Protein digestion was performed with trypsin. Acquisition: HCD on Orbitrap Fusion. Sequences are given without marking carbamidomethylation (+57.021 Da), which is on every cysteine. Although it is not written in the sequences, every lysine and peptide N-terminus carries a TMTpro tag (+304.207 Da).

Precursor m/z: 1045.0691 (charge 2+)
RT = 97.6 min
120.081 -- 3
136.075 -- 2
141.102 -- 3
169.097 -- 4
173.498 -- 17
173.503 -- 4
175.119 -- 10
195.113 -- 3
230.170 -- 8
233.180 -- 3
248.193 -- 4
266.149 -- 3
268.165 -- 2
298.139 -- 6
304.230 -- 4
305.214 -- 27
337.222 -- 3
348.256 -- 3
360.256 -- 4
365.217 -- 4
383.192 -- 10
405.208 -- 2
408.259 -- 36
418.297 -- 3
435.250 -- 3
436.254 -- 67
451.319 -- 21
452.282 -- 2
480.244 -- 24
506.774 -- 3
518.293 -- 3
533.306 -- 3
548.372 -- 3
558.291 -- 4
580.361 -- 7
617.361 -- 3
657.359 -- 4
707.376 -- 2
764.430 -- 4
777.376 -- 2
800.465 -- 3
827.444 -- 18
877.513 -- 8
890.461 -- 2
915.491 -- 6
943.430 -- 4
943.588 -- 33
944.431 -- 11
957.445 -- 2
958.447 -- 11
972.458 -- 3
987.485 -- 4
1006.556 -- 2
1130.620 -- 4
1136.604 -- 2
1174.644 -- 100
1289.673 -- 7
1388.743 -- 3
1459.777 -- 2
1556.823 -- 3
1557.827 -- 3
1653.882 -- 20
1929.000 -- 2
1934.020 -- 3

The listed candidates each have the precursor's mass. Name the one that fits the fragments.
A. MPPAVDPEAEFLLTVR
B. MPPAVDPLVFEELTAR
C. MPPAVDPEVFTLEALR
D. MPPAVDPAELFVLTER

Option: D; peptide: MPPAVDPAELFVLTER. The number of matched b and y ions is 13 for A, 12 for B, 12 for C and 18 for D.

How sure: 0.99
Ion assignments: y10 1174.644, b1 436.254, a1 408.259, tag ion 305.214, int. PPAVD 480.244, y15 1653.882, y15++ 827.444, y1 175.119, int. PAVD 383.192, y7 877.513, y11 1289.673, int. PAE 298.139, b6 915.491, int. PA 169.097, int. PPAV 365.217, int. PAELFV 657.359, int. PAELF 558.291, y6 764.430, y5 617.361, y14 isotope 1557.827, int. PP 195.113, immonium F 120.081, int. PPA 266.149, int. PA-CO 141.102, b2 533.306, y4 518.293, y12 1388.743, y14 1556.823, b5 800.465, y13 1459.777, y3 405.208, y8 1006.556, int. PAV 268.165